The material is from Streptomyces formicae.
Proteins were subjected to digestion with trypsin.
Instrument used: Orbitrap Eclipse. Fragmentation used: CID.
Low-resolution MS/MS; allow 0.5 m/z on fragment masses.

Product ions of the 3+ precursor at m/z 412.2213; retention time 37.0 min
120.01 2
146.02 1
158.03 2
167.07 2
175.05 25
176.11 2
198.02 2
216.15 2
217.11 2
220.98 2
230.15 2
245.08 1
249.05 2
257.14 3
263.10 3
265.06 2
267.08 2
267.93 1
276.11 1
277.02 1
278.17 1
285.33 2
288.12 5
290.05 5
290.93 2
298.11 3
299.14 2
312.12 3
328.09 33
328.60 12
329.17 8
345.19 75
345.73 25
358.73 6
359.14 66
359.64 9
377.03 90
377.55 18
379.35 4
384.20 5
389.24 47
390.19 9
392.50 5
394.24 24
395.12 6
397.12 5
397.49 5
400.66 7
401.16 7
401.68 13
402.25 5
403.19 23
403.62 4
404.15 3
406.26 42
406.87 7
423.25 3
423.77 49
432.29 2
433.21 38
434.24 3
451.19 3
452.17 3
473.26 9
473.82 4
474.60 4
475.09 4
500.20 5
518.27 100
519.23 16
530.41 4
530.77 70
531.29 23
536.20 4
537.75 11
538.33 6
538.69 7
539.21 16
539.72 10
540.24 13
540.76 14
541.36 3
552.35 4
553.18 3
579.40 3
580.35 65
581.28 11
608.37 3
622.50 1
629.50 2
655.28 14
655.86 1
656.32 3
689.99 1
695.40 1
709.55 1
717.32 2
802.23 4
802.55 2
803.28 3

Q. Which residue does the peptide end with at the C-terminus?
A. Arginine, i.e. R.

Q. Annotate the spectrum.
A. 175.05 -> y1, 290.05 -> y2, 389.24 -> y3, 518.27 -> y4, 655.28 -> y5, 328.09 -> y5²⁺, 401.68 -> y6²⁺, 433.21 -> b1, 580.35 -> b2, 359.14 -> b3²⁺, 423.77 -> b4²⁺, 473.26 -> b5²⁺, 530.77 -> b6²⁺, 552.35 -> a2, 406.26 -> precursor-H2O³⁺, 120.01 -> imm. F, 390.19 -> y3 M+1, 434.24 -> b1 M+1, 519.23 -> y4 M+1, 581.28 -> b2 M+1

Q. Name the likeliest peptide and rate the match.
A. [+304.2071]-QFHEVDR
ID confidence: 99%

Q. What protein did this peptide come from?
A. Glycogen debranching enzyme (KY5_6311c, A0A291QHX7), residues 350 to 356; it is shared, with other genes numbering 1.